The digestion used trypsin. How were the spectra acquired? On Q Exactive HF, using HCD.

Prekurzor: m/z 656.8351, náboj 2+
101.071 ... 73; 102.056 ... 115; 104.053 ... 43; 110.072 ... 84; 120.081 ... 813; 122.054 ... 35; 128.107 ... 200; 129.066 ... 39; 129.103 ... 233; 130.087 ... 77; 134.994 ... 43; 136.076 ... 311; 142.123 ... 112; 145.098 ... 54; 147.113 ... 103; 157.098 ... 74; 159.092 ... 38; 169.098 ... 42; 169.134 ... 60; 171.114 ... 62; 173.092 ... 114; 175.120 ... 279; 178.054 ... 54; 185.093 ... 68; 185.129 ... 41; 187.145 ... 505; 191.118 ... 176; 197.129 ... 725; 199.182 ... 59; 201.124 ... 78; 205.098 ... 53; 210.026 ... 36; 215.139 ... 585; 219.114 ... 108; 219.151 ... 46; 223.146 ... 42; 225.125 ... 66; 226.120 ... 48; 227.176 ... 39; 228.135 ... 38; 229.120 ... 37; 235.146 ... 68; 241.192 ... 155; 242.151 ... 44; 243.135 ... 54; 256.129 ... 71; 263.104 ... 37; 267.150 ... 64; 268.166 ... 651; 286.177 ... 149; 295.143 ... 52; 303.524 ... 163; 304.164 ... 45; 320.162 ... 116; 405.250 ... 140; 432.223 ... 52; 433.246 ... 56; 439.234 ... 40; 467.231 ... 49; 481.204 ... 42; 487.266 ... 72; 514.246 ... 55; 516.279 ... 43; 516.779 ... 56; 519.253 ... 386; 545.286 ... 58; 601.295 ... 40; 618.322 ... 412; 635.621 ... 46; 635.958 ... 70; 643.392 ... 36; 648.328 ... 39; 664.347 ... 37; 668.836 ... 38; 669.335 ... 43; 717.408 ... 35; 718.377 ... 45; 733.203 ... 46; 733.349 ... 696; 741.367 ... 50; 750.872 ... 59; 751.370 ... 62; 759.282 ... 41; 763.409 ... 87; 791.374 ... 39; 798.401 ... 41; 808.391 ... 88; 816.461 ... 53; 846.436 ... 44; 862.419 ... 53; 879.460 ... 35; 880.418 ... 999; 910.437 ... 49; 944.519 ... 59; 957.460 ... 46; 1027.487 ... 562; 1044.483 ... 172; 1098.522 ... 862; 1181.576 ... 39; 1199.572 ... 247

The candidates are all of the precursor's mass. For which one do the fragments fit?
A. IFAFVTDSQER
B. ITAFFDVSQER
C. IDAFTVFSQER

Answer: B

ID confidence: 99%
Peaks accounted for: 101.071 is Imm-Q | 102.056 is Imm-E | 120.081 is Imm-F | 145.098 is int(TA-CO) | 173.092 is int(TA) | 175.120 is y1 | 187.145 is a2 | 191.118 is int(AF-CO) | 197.129 is b2-H2O | 215.139 is b2 | 219.114 is int(AF) | 263.104 is int(FD) | 267.150 is int(FF-CO) | 268.166 is b3-H2O | 286.177 is b3 | 295.143 is int(FF) | 304.164 is y2 | 320.162 is int(TAF) | 405.250 is a4 | 432.223 is y3 | 433.246 is b4 | 467.231 is int(TAFF) | 514.246 is y8++ | 519.253 is y4 | 601.295 is y5-NH3 | 618.322 is y5 | 733.349 is y6 | 880.418 is y7 | 1027.487 is y8 | 1098.522 is y9 | 1199.572 is y10